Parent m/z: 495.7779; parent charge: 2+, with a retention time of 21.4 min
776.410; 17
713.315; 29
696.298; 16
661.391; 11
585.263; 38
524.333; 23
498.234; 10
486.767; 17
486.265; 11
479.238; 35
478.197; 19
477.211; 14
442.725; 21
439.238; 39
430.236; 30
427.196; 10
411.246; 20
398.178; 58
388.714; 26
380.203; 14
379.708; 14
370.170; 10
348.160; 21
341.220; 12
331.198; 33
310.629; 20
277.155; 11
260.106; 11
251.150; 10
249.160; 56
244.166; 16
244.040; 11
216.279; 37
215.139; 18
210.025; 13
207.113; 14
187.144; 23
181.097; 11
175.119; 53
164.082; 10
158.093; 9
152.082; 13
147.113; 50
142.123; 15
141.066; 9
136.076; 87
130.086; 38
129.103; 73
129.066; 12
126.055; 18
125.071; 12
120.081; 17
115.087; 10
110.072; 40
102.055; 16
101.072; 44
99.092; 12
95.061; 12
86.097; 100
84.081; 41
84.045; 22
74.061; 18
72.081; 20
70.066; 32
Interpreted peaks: Imm-V (72.081) | Imm-T (74.061) | Imm-L/I (86.097) | Imm-H (110.072) | y1-17 (158.093) | y1 (175.119) | a2 (187.144) | b2 (215.139) | y5(2+) (331.198) | y6-17(2+) (380.203) | y6(2+) (388.714) | y3 (411.246) | y7-18(2+) (430.236) | y7(2+) (439.238) | parent-18(2+) (486.767) | y4 (524.333) | y5 (661.391) | y6 (776.410)
ID: ITN(+0.98)HIHVR
Chance of being right: 99%
PTMs: deamidation on N3 | Elemental formula: C43H71N15O12 | Error: +0.6 ppm | Matched intensity: 32% | Bond coverage: 6 of 7 | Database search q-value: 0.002 | From protein: DNA replication licensing factor MCM2 (Mcm2, P97310) | Position in protein: 277-284 | Species: Mus musculus | Precursor neutral mass: 989.541 Da

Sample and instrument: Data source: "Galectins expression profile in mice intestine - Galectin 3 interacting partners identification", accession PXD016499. The sample was obtained from Mus musculus. Experimental condition: strain: C57BL/6; material: jejunum enterocytes. Proteolytic enzyme: trypsin. Fragmentation method: HCD.